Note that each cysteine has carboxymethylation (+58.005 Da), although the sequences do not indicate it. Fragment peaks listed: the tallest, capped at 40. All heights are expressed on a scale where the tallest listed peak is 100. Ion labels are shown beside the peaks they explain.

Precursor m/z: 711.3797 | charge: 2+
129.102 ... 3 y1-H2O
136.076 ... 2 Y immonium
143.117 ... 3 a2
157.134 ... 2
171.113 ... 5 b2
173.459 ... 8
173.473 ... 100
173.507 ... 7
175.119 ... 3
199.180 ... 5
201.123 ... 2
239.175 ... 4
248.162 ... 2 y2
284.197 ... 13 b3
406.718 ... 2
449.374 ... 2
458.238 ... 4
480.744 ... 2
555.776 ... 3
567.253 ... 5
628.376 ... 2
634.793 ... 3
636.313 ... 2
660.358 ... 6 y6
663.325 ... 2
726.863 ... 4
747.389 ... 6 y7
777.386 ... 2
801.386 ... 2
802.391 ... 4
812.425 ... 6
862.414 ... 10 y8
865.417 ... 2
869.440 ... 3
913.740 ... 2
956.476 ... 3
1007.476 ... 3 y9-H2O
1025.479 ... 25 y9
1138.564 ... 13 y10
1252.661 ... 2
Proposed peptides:
- VAIIYDSPVTDTK	high, 99%
Theoretical neutral mass: 1420.7450 Da | Backbone bonds with an ion: 7 of 12 | Neutral mass: 1420.745 Da

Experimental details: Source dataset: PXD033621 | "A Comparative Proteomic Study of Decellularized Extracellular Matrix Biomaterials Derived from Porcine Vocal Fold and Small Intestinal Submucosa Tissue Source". Sample: Sus scrofa. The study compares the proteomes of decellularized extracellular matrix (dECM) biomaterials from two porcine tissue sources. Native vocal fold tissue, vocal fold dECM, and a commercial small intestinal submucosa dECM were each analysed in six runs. Sample conditions: material: vocal fold; treatment: native (not decellularized). The digest was prepared with trypsin. The peptides were measured on Orbitrap Fusion.